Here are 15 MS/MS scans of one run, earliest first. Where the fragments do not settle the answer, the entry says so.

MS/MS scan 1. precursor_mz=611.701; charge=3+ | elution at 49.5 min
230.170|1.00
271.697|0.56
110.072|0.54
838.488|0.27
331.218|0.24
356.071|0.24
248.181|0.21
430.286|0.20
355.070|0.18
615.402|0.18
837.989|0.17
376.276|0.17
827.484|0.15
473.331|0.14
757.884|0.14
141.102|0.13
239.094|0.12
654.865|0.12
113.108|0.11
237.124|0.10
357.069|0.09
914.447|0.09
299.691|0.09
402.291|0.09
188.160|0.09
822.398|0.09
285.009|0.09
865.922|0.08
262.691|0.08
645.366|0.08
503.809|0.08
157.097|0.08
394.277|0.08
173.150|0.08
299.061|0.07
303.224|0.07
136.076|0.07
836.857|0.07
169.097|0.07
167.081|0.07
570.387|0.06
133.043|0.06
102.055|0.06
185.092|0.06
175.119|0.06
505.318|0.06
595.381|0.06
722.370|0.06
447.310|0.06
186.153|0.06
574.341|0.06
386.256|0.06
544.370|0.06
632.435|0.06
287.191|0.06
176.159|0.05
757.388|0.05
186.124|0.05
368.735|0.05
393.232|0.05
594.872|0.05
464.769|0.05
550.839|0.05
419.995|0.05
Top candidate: [TMT6plex]-YQQK[TMT6plex]PGEAPK[TMT6plex] - 70%
Fragment annotation:
- 230.170: cleaved tag
- 376.276: y1
- 827.484: y6
- 473.331: y2
- 645.366: b7²⁺
- 503.809: b4²⁺
- 136.076: Imm-Y
- 102.055: Imm-E
- 544.370: y3
- 393.232: b1

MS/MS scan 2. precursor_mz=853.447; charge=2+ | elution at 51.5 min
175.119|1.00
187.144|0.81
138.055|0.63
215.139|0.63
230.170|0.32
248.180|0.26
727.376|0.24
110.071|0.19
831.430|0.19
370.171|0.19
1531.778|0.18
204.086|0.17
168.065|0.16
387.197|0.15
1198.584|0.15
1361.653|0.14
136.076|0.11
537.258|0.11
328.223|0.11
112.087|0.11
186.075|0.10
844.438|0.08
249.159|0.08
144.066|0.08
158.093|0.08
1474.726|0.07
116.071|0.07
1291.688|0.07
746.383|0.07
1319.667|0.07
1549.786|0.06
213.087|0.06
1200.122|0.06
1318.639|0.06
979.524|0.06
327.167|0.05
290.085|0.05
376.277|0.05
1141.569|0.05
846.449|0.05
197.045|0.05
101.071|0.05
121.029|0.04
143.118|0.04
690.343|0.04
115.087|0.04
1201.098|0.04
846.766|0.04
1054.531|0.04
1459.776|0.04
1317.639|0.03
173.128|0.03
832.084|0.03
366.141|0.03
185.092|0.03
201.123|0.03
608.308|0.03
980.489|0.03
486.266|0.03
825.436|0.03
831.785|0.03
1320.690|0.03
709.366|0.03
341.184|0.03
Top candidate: TIIYGSTSRPSGVPDR - 90%
Bond coverage: 7 of 15 | Source protein: Ig lamda chain variable region (A0A6B9SE37) | Residues whose order the peaks leave open: T1-I2, G5-R9, P10-G12, P14-D15
Fragment annotation:
- 175.119: y1
- 187.144: a2
- 215.139: b2
- 727.376: y7
- 370.171: y3-NH3
- 1531.778: b15
- 387.197: y3
- 1198.584: y12-NH3
- 1361.653: y13-NH3
- 136.076: Imm-Y
- 328.223: b3
- 112.087: Imm-R-NH3
- 844.438: precursor-H2O²⁺
- 158.093: y1-NH3
- 1474.726: y14-NH3
- 746.383: y14²⁺
- 213.087: int. PD
- 979.524: b9
- 1141.569: y11-NH3
- 1054.531: y10-NH3
- 185.092: int. PS
- 608.308: y12²⁺
- 486.266: y4
- 709.366: y7-H2O
- 341.184: int. PSGV

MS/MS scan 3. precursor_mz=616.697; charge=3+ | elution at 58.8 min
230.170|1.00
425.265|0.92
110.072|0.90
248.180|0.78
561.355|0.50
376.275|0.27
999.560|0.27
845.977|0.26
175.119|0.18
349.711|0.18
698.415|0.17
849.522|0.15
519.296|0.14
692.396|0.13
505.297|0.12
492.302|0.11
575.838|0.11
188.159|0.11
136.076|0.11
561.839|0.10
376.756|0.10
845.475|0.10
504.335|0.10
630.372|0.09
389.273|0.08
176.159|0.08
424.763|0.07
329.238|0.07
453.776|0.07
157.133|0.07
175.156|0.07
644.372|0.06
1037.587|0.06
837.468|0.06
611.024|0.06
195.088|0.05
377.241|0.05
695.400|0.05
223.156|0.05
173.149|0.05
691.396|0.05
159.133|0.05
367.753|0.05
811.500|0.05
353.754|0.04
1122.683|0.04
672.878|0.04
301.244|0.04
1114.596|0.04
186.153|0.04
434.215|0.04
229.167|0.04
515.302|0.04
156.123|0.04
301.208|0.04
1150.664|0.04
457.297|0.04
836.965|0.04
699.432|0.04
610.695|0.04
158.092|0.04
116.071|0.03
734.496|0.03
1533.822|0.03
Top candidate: [TMT6plex]-FK[TMT6plex]N[Deamidated]GMLHGQK[TMT6plex] - 99%
Bond coverage: 9 of 9 | Source protein: Beta-2-glycoprotein 1 (APOH, P17690) | Residues whose order the peaks leave open: none
Fragment annotation:
- 230.170: cleaved tag
- 425.265: b3²⁺
- 110.072: Imm-H
- 561.355: y3
- 376.275: y1
- 999.560: y7
- 349.711: y4²⁺
- 698.415: y4
- 849.522: b3
- 519.296: b5²⁺
- 575.838: b6²⁺
- 504.335: y2
- 453.776: b4²⁺
- 644.372: b7²⁺
- 1037.587: b5
- 611.024: precursor-NH3³⁺
- 195.088: int. HG
- 377.241: b1
- 367.753: b2²⁺
- 811.500: y5
- 672.878: b8²⁺
- 1114.596: y8
- 1150.664: b6
- 610.695: precursor-H2O³⁺
- 734.496: b2

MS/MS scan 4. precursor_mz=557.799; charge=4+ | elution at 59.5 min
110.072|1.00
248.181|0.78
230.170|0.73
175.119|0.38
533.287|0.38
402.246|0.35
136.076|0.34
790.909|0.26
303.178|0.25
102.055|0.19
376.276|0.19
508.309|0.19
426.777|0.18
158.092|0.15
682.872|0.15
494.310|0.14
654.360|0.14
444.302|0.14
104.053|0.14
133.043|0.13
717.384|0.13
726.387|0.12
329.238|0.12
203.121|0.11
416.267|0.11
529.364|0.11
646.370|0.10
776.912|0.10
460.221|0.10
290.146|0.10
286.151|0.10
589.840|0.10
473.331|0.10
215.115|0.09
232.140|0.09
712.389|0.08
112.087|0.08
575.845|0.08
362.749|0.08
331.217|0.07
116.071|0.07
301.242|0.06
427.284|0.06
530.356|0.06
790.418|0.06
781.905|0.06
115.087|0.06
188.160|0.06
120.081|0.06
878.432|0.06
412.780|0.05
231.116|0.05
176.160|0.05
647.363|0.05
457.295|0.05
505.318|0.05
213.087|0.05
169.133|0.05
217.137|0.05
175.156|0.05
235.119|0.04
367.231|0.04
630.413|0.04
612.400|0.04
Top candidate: [TMT6plex]-HK[TMT6plex]QYYEGSEIMVAGR picked at isotope +2 - 99%
Bond coverage: 14 of 14 | Source protein: Inter-alpha-trypsin inhibitor heavy chain H1 (ITIH1, Q0VCM5) | Residues whose order the peaks leave open: none
Fragment annotation:
- 110.072: Imm-H
- 230.170: cleaved tag
- 175.119: y1
- 533.287: y5
- 402.246: y4
- 136.076: Imm-Y
- 790.909: b9²⁺
- 303.178: y3
- 102.055: Imm-E
- 508.309: b4²⁺
- 426.777: b3²⁺
- 158.092: y1-NH3
- 682.872: b7²⁺
- 654.360: b6²⁺
- 104.053: Imm-M
- 717.384: b8-H2O²⁺
- 726.387: b8²⁺
- 203.121: int. MV-CO
- 646.370: y6
- 286.151: y3-NH3
- 589.840: b5²⁺
- 215.115: y2-NH3
- 232.140: y2
- 112.087: Imm-R-NH3
- 362.749: b2²⁺
- 781.905: b9-H2O²⁺
- 231.116: int. MV
- 367.231: b1

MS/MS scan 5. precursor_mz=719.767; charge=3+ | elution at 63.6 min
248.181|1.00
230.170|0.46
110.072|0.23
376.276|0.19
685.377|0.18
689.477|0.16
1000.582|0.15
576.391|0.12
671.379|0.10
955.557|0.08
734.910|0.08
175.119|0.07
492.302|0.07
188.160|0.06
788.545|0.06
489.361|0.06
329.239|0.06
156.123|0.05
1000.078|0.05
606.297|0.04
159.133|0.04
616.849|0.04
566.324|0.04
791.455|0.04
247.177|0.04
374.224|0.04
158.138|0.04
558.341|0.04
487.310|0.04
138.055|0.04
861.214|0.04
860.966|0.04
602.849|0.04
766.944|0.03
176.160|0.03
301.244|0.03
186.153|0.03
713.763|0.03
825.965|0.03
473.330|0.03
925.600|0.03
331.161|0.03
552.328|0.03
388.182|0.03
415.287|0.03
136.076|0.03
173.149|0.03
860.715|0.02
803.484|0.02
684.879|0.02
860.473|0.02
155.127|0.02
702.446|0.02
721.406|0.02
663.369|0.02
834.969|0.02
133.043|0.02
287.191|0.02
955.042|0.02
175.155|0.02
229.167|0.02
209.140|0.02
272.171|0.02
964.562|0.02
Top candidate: [TMT6plex]-ARGSIAQSETHVLSIK[TMT6plex] picked at isotope +2 - 90%
Bond coverage: 7 of 15 | Source protein: Pregnancy zone protein (LOC506828, F1MJK3) | Residues whose order the peaks leave open: A1-S8, E9-T10
Fragment annotation:
- 230.170: cleaved tag
- 110.072: Imm-H
- 376.276: y1
- 689.477: y4
- 1000.582: b8
- 576.391: y3
- 788.545: y5
- 489.361: y2
- 925.600: y6

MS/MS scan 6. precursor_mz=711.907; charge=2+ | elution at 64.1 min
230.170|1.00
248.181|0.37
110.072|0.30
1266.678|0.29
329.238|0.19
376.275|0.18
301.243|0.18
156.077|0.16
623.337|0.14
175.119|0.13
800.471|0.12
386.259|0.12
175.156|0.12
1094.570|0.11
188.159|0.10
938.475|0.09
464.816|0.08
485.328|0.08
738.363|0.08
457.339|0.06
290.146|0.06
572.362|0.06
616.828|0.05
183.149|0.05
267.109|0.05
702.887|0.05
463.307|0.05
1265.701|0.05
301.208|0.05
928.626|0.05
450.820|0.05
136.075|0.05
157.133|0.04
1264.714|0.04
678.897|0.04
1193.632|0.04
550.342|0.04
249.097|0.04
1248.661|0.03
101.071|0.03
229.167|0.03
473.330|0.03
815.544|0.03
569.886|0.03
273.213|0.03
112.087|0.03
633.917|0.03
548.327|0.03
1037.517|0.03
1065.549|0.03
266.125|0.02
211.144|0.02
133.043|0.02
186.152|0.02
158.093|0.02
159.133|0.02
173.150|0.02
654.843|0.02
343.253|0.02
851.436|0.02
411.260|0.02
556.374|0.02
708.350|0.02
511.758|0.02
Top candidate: [TMT6plex]-VGVSIDC[Carbamidomethyl]SK[TMT6plex] - 99%
Bond coverage: 8 of 8 | Source protein: Ig-like domain-containing protein (A0AAA9T0J6) | Residues whose order the peaks leave open: none
Fragment annotation:
- 230.170: cleaved tag
- 329.238: b1
- 376.275: y1
- 301.243: a1
- 623.337: y3
- 800.471: b6
- 386.259: b2
- 1094.570: y8
- 938.475: y6
- 485.328: b3
- 738.363: y4
- 572.362: b4
- 463.307: y2
- 133.043: Imm-C(cam)

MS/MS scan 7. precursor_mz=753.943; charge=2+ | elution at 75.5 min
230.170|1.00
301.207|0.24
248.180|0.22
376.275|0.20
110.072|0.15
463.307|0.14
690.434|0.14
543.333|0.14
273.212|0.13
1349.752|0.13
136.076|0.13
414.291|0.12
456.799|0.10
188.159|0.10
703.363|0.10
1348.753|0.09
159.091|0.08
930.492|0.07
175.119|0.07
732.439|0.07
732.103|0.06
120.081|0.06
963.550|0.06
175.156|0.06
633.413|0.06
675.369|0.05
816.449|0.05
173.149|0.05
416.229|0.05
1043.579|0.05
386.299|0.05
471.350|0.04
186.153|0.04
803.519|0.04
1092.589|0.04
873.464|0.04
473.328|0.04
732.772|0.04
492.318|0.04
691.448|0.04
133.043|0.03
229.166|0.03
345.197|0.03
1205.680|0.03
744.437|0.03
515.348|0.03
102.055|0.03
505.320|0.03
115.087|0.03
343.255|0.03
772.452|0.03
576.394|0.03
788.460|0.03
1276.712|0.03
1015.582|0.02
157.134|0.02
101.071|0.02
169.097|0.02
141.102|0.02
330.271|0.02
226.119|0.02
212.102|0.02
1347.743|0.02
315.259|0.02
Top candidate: [TMT6plex]-LAEC[Carbamidomethyl]IGK[TMT6plex]TR picked at isotope +1 - 90%
Bond coverage: 7 of 8 | Source protein: E3 ubiquitin-protein ligase MYCBP2 (MYCBP2, A0AAA9SEE8) | Residues whose order the peaks leave open: K7-T8
Fragment annotation:
- 230.170: cleaved tag
- 690.434: y4
- 543.333: b3
- 414.291: b2
- 703.363: b4
- 175.119: y1
- 963.550: y6
- 633.413: y3
- 675.369: a4
- 816.449: b5
- 386.299: a2
- 803.519: y5
- 1092.589: y7
- 873.464: b6
- 133.043: Imm-C(cam)
- 744.437: precursor-H2O²⁺
- 515.348: a3
- 102.055: Imm-E
- 343.255: b1
- 315.259: a1

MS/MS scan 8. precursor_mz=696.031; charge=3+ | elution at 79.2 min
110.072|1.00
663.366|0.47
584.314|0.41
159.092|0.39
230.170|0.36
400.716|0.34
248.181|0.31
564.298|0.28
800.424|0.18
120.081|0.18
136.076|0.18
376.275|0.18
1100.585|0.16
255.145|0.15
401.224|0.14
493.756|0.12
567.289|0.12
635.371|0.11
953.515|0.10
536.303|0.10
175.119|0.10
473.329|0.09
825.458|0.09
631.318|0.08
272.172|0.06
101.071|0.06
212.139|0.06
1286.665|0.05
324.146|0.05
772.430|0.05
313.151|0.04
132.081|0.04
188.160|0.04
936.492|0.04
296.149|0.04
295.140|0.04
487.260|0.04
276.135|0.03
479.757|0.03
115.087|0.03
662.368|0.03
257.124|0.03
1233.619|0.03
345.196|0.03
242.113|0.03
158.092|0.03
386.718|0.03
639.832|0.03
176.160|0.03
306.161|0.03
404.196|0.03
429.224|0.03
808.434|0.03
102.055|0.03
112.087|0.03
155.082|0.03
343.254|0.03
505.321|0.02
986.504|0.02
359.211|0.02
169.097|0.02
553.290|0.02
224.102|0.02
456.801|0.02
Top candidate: [TMT6plex]-GNYVHWFQQIPGSAPR - 75%
Fragment annotation:
- 110.072: Imm-H
- 663.366: b4
- 584.314: y6
- 159.092: Imm-W
- 230.170: cleaved tag
- 400.716: b5²⁺
- 564.298: b3
- 800.424: b5
- 120.081: Imm-F
- 136.076: Imm-Y
- 1100.585: y10
- 255.145: y2-NH3
- 493.756: b6²⁺
- 567.289: b7²⁺
- 635.371: a4
- 953.515: y9
- 536.303: a3
- 175.119: y1
- 825.458: y8
- 631.318: b8²⁺
- 272.172: y2
- 101.071: Imm-Q
- 1286.665: y11
- 324.146: int. HW
- 772.430: a5
- 313.151: int. PGSA
- 936.492: y9-NH3
- 296.149: int. HW-CO
- 487.260: y5
- 276.135: int. FQ
- 257.124: int. QQ
- 242.113: int. PGS
- 158.092: y1-NH3
- 808.434: y8-NH3
- 112.087: Imm-R-NH3
- 155.082: int. PG
- 986.504: b6
- 169.097: int. AP
- 224.102: int. PGS-H2O

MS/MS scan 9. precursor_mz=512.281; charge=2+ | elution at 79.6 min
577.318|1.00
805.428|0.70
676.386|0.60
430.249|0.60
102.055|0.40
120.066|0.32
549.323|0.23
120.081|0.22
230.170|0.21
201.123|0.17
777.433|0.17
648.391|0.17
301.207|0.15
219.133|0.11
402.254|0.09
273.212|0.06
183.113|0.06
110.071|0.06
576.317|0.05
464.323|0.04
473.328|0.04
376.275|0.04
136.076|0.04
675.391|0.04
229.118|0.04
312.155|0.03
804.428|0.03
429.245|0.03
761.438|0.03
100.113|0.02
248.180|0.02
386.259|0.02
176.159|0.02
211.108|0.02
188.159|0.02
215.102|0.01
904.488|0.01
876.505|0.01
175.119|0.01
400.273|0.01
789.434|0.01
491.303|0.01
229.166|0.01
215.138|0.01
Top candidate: [TMT6plex]-AEFVEVT - 98%
Bond coverage: 6 of 6 | Residues whose order the peaks leave open: none
Fragment annotation:
- 577.318: b3
- 805.428: b5
- 676.386: b4
- 430.249: b2
- 102.055: y1-H2O
- 120.066: y1
- 549.323: a3
- 120.081: Imm-F
- 230.170: cleaved tag
- 201.123: y2-H2O
- 777.433: a5
- 648.391: a4
- 301.207: b1
- 219.133: y2
- 402.254: a2
- 273.212: a1
- 229.118: int. VE
- 211.108: int. VE-H2O
- 904.488: b6
- 876.505: a6

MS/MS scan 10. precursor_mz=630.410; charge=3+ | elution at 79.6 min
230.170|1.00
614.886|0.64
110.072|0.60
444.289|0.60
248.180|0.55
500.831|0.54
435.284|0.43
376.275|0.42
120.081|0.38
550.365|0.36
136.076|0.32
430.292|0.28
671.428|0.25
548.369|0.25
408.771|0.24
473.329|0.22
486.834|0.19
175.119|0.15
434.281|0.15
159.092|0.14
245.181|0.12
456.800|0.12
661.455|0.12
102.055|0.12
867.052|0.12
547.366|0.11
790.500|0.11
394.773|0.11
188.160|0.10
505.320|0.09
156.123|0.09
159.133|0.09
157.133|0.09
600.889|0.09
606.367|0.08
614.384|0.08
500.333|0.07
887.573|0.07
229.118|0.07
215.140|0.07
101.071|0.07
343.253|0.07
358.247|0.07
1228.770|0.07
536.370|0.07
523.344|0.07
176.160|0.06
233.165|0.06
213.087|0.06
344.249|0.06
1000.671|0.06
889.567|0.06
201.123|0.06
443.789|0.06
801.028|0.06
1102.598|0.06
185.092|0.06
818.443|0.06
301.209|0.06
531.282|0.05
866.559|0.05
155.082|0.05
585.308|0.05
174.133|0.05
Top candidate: no confident match

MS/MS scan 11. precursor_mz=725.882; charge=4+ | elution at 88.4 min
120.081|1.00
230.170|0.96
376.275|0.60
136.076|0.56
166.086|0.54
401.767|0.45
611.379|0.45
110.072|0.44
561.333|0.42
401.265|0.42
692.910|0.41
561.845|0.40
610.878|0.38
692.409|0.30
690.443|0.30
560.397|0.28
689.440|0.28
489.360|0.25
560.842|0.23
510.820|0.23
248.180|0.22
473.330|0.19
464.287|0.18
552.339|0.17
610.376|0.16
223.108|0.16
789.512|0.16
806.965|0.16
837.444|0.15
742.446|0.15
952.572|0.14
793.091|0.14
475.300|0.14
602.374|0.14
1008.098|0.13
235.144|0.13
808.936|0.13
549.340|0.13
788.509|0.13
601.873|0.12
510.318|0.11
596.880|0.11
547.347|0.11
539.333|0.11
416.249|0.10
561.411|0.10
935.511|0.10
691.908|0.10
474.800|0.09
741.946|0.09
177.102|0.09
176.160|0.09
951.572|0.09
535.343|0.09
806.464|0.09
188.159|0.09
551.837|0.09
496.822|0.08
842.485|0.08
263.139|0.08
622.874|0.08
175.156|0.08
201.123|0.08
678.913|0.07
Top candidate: [TMT6plex]-QK[TMT6plex]PDGIFQEDGPVIHQEMIGGF - 90%
Bond coverage: 9 of 21 | Residues whose order the peaks leave open: Q1-D4, G5-I6, Q8-D10, P12-V13, I14-E17, M18-G20
Fragment annotation:
- 120.081: Imm-F
- 230.170: cleaved tag
- 166.086: y1
- 110.072: Imm-H
- 464.287: b4²⁺
- 223.108: y2
- 837.444: b11²⁺
- 793.091: b17³⁺
- 808.936: b10²⁺
- 549.340: b6²⁺
- 935.511: b13²⁺
- 622.874: b7²⁺

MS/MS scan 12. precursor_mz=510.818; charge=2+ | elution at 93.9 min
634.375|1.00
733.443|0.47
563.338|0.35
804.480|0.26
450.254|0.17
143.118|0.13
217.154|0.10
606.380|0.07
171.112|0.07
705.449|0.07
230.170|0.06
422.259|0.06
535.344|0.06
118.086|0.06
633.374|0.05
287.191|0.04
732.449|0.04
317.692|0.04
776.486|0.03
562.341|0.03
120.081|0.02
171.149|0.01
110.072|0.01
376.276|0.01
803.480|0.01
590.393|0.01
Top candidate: [TMT6plex]-GYLAVAVV - 99%
Bond coverage: 7 of 7 | Residues whose order the peaks leave open: none
Fragment annotation:
- 634.375: b4
- 733.443: b5
- 563.338: b3
- 804.480: b6
- 450.254: b2
- 143.118: int. AV-CO
- 217.154: y2
- 606.380: a4
- 171.112: int. AV
- 705.449: a5
- 230.170: cleaved tag
- 422.259: a2
- 535.344: a3
- 118.086: y1
- 287.191: b1
- 776.486: a6

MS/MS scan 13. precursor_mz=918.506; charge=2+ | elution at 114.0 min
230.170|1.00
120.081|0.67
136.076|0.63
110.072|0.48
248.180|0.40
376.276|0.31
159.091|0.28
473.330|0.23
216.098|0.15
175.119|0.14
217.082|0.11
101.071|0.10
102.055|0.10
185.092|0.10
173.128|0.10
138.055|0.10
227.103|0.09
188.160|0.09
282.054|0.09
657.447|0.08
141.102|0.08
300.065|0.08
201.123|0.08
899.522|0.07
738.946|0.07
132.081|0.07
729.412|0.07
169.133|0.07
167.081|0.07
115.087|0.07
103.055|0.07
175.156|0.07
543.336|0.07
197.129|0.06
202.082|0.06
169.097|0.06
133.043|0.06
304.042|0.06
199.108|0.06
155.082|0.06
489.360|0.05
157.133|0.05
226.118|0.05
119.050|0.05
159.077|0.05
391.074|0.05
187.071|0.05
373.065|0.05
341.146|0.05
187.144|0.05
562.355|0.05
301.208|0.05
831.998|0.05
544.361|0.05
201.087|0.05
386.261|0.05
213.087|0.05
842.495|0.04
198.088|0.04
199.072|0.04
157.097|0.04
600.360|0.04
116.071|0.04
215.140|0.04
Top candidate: [TMT6plex]-ALEWLGSIDGGEK[TMT6plex] picked at isotope +3 - 35%
Fragment annotation:
- 230.170: cleaved tag
- 376.276: y1
- 159.091: Imm-W
- 102.055: Imm-E
- 899.522: b6
- 729.412: b4
- 543.336: b3
- 301.208: b1
- 842.495: b5

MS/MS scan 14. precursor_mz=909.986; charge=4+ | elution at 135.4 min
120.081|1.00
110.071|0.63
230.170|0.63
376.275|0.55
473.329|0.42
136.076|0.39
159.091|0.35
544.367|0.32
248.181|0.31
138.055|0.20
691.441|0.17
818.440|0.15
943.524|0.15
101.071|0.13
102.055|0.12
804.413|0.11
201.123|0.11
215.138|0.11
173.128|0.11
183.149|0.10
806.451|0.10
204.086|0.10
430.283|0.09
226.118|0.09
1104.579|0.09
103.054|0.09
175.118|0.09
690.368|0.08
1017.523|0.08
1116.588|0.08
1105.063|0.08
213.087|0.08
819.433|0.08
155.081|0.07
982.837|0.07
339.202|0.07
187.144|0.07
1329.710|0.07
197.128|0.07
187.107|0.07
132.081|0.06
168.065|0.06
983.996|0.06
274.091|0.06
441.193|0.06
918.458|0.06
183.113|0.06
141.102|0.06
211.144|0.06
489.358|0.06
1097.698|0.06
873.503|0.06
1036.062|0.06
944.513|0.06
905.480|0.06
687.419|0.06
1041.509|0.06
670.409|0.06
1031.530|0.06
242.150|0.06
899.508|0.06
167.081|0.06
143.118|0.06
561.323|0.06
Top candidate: [TMT6plex]-LESEETVVLEAHGGQGTIQ[Deamidated]VSVTVHDFPAK[TMT6plex] - 65%; alternatively [TMT6plex]-LESEETVVLEAHGGQGTIQVSVTVHDFPAK[TMT6plex] picked at isotope +1 - 10%; alternatively [TMT6plex]-LESEETVVLEAHGGQ[Deamidated]GTIQVSVTVHDFPAK[TMT6plex] - 10%
Source protein: Complement C3 (C3, Q2UVX4)
Fragment annotation (top candidate):
- 120.081: Imm-F
- 110.071: Imm-H
- 230.170: cleaved tag
- 376.275: y1
- 544.367: y3
- 691.441: y4
- 943.524: y6
- 101.071: Imm-Q
- 102.055: Imm-E
- 201.123: int. TV
- 215.138: int. TI
- 173.128: int. TV-CO
- 806.451: y5
- 430.283: y2-NH3
- 1104.579: y19²⁺
- 1017.523: b7
- 1116.588: b8
- 1105.063: b19²⁺
- 982.837: b26³⁺
- 187.144: int. TI-CO
- 1329.710: y10
- 197.128: int. TI-H2O
- 187.107: int. VS
- 983.996: b17²⁺
- 918.458: b6
- 183.113: int. TV-H2O
- 1036.062: y18²⁺
- 905.480: precursor-H2O⁴⁺
- 1031.530: b18-H2O²⁺

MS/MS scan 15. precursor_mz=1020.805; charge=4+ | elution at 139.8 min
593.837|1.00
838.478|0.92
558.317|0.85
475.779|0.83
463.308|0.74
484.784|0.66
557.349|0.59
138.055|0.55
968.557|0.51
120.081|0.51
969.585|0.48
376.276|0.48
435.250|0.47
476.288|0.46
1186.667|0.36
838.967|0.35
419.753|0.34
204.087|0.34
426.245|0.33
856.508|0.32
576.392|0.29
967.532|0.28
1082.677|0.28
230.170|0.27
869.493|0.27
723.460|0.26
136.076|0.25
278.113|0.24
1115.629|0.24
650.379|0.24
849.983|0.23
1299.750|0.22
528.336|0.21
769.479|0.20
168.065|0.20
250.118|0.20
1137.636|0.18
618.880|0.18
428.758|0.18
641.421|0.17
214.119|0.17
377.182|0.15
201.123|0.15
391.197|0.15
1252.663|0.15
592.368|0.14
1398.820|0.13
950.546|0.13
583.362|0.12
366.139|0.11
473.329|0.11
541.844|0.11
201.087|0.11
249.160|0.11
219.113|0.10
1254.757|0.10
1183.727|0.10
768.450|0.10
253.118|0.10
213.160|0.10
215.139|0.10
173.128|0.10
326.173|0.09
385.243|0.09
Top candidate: [TMT6plex]-LGQLQSIITATSANAELVLETLAEMDGLEDFLSK[TMT6plex] picked at isotope +1 - 90%
Bond coverage: 16 of 33 | Source protein: Inter-alpha-trypsin inhibitor heavy chain 2 (ITIH2, A0AAA9RW75) | Residues whose order the peaks leave open: L1-Q3, T11-M25, G27-L28
Fragment annotation:
- 838.478: y5
- 463.308: y2
- 120.081: Imm-F
- 969.585: b7
- 376.276: y1
- 419.753: y5²⁺
- 856.508: b6
- 576.392: y3
- 967.532: y6
- 1082.677: b8
- 230.170: cleaved tag
- 723.460: y4
- 528.336: b3
- 769.479: b5
- 1137.636: y8
- 641.421: b4
- 1252.663: y9
- 1254.757: b10
- 1183.727: b9

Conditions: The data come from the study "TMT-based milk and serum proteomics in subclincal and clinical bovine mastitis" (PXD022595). Species of origin: Bos taurus. The sample: material: serum. Digestion enzyme: trypsin. Data were collected on Q Exactive.